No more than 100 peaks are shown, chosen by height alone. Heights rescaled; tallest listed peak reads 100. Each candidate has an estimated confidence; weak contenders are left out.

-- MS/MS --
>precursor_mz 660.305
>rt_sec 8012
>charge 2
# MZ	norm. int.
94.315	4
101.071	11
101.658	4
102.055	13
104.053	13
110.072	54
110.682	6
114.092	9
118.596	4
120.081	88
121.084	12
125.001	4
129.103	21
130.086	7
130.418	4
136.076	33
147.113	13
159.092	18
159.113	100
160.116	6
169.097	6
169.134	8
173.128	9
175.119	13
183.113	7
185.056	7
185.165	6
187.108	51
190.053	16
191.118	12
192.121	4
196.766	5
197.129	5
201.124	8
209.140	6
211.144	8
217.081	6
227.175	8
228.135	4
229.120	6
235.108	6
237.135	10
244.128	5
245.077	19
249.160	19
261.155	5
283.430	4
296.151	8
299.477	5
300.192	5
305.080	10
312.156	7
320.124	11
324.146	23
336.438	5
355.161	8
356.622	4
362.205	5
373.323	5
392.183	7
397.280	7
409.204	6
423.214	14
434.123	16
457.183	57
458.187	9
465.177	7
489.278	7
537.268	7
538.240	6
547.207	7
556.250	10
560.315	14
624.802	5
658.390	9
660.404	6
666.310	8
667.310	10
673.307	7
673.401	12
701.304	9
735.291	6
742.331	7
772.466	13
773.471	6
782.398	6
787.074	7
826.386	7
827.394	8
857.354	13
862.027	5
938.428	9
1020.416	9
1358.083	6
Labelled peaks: immonium H at 110.072, immonium Y at 136.076, immonium W at 159.092, a2 at 159.113, a2 iso1 at 160.116, b2-H2O at 169.097, b2 at 187.108, b3 at 300.192, y2 at 320.124, internal IYD at 392.183, internal WVH at 423.214, y3 at 457.183, y3 iso1 at 458.187, internal YDW at 465.177, y4-H2O at 538.240, y4 at 556.250, y5 at 742.331, y6 at 857.354, y7 at 1020.416
Assignment: SVIYDWVHWD (confidence 99%)
Calculated mass: 1318.5982 Da
Matched intensity: 37%
Backbone bonds with an ion: 7 of 9
From protein: 1,4-alpha-glucan branching enzyme (gbe1b, A0A8C4IFP1)
Location: 156-165
Species: Dicentrarchus labrax
Precursor neutral mass: 1318.595 Da
Order taken from the database: S1-V2, W9-D10

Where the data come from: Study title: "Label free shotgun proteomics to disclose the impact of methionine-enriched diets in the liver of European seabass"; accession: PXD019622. The sample under study is from Dicentrarchus labrax. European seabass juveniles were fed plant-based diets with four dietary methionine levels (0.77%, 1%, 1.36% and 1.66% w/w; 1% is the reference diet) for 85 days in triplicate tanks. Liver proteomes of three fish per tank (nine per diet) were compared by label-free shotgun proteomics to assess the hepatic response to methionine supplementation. Sample conditions: material: liver; time: 85 days of feeding. enzyme=trypsin. The instrument in this experiment was Q Exactive.